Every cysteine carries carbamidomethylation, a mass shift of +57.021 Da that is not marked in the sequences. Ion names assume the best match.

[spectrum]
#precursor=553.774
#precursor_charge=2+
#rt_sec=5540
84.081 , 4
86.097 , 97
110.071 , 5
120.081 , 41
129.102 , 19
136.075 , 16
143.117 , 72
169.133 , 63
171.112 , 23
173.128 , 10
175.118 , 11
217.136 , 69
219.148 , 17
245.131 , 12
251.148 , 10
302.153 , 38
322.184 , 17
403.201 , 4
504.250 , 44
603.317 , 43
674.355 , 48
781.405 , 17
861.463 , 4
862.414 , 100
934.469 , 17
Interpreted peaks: y1 at 175.118, y4 at 403.201, y5 at 504.250, y6 at 603.317, y7 at 674.355, y9 at 862.414, b2 at 245.131, b3 at 302.153, a2 at 217.136, internal-AV-CO at 143.117, internal-AV at 171.112, imm L/I at 86.097
Top hit: LMGMAVTGNGR (0.99)
Mods: none | Molecular formula: C44H79N15O14S2 | Calculated mass: 1105.5372 Da | Share of listed intensity explained: 70% | Precursor neutral mass: 1105.533 Da | Residues whose order the peaks leave open: L1-M2, G8-G10

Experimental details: Species: Pseudomonas putida KT2440. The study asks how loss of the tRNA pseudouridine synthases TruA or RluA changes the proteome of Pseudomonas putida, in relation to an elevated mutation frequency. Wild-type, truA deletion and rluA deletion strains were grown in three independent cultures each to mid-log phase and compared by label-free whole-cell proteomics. The sample: strain: PaW85 (KT2440 isogenic); material: whole cells; genotype: rluA deletion; medium: M9 glucose + casamino acids; time: mid-log phase. The proteins underwent trypsin digestion. Data acquired on LTQ Orbitrap XL.